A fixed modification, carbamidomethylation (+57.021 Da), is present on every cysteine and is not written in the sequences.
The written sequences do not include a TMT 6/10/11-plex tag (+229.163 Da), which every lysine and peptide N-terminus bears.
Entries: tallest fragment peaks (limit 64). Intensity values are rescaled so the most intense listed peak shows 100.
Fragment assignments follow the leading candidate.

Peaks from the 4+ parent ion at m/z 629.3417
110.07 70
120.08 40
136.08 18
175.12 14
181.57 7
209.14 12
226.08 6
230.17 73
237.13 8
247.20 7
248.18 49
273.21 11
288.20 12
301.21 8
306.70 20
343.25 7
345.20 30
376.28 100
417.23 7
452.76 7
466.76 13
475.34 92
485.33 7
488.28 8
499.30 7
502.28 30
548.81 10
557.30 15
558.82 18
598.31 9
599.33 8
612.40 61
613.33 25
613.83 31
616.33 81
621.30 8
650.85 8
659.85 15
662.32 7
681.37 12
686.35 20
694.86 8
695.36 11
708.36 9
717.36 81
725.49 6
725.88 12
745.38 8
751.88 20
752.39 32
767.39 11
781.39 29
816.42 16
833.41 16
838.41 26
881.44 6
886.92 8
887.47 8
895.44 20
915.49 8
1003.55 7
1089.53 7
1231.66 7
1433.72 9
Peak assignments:
y1: 376.28
y2: 475.34
y3: 612.40
y3++: 306.70
y4: 725.49
b1: 345.20
b5++: 417.23
b6++: 466.76
b7: 1003.55
b7++: 502.28
b8++: 558.82
b9: 1231.66
b9++: 616.33
b10++: 659.85
b11: 1433.72
b11++: 717.36
b12++: 781.39
b13++: 838.41
b14++: 895.44
b3-NH3: 598.31
b4-NH3: 745.38
b5-NH3: 816.42
b6-NH3: 915.49
b10-H2O++: 650.85
b11-H2O++: 708.36
b14-NH3++: 886.92
internal-HV-CO: 209.14
internal-HV: 237.13
immonium H: 110.07
immonium F: 120.08
tag ion: 230.17
Peptide matches: {"DNRFAVALDSDQNNIHVK": "99%"}
Modified residues: only the fixed ones
Chemical formula: C103[13C]8H178N30[15N]2O34
Calculated mass: 2513.3392 Da
Mass error: -0.6 ppm
Matched intensity: 68%
Bond coverage: 14 of 17
Taxon: Mus musculus

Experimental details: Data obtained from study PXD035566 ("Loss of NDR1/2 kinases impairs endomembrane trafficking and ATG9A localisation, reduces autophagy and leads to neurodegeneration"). The sample was sourced from Mus musculus. The sample: strain: C57BL/6J background; material: hippocampus; time: postnatal day 20; extract: total proteome (phospho-enrichment flow-through), high-pH reversed-phase fraction; tmt mix: 5 control and 5 Ndr1/2 double knockout hippocampi; fraction: high-pH fraction 4. Protease: trypsin. Spectra were acquired by HCD fragmentation; the instrument was Orbitrap Eclipse.